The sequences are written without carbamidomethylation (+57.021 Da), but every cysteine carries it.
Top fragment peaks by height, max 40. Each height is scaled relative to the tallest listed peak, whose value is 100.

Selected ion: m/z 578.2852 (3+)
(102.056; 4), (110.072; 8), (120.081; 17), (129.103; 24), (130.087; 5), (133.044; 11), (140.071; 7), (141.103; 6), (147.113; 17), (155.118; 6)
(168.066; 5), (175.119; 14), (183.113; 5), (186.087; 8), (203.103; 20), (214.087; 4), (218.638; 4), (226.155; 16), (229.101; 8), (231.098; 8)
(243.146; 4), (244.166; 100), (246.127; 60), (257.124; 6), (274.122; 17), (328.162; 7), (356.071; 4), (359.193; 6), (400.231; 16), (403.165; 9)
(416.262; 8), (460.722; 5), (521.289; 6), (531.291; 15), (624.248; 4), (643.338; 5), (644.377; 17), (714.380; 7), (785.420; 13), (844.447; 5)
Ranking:
* CLEGM(ox)K(gg)VAANAVDPK: firm, 99%
Modifications: oxidation on M5 and a diglycine remnant of ubiquitin on K6
Formula: C71H121N21O25S2
Calculated monoisotopic mass: 1731.8284 Da
Precursor error: +3.1 ppm
Share of listed intensity explained: 62%
Bonds covered: 8 of 14
From protein: Cdc42-interacting protein 4 (TRIP10, Q15642)
Residues: 248-262
Precursor neutral mass: 1731.834 Da
Interpreted peaks:
  102.056 imm E
  129.103 y1-H2O
  130.087 y1-NH3
  133.044 a1
  147.113 y1
  186.087 internal AN
  226.155 y2-H2O
  244.166 y2
  246.127 a2
  257.124 internal AAN
  274.122 b2
  328.162 internal AANA
  359.193 y3
  403.165 b3
  643.338 y6
  714.380 y7
  785.420 y8

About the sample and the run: The biological source of the sample is Homo sapiens. Proteins were cut into peptides with trypsin. MS/MS on Q Exactive, fragmentation by HCD.